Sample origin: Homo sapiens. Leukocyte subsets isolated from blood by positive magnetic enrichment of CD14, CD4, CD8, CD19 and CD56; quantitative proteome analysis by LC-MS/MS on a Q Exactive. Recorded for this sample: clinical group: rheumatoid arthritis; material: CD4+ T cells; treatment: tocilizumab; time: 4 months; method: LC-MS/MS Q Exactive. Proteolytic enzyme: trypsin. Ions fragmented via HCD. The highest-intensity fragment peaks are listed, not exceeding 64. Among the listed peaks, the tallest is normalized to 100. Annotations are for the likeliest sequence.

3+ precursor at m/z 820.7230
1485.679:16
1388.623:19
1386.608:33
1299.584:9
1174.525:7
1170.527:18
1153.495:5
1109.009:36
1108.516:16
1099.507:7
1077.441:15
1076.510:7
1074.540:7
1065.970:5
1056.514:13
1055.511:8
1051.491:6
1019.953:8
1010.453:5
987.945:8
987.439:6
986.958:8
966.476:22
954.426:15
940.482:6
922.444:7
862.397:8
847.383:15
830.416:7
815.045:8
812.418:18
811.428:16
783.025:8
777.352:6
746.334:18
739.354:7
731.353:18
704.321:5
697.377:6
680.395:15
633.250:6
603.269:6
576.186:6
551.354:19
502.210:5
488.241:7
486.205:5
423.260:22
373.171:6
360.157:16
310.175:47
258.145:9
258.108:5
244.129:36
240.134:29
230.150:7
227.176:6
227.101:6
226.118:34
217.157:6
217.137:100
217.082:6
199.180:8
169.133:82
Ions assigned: 310.175 (y2), 423.260 (y3), 551.354 (y4), 680.395 (y5), 811.428 (y6), 940.482 (y7), 1055.511 (y8), 1170.527 (y9), 1299.584 (y10), 1386.608 (y11), 1485.679 (y12), 922.444 (y15++), 986.958 (y16++), 1108.516 (y18++), 783.025 (y19+++), 360.157 (b3), 746.334 (b6), 847.383 (b7), 488.241 (b8++), 1074.540 (b9), 1153.495 (y9-NH3), 1099.507 (y18-H2O++), 1388.623 (b12-NH3), 1010.453 (b17-H2O++), 217.137 (a2), 815.045 (p-NH3+++), 217.082 (int(SE)), 230.150 (int(TK)), 240.134 (int(KE-H2O)), 244.129 (int(DK)), 258.145 (int(KE)), 373.171 (int(DKE)), 502.210 (int(DKEE)), 1109.009 (y18++ iso1)
Candidate: IMDKEETKVSEDDEMEKLYK (99%)
Elemental formula: C104H170N24O40S2 | Monoisotopic mass: 2459.1448 Da | Precursor mass error: +1.0 ppm | Intensity explained: 62% | Neutral mass: 2459.147 Da | Stretches of unproven order: Y19-K20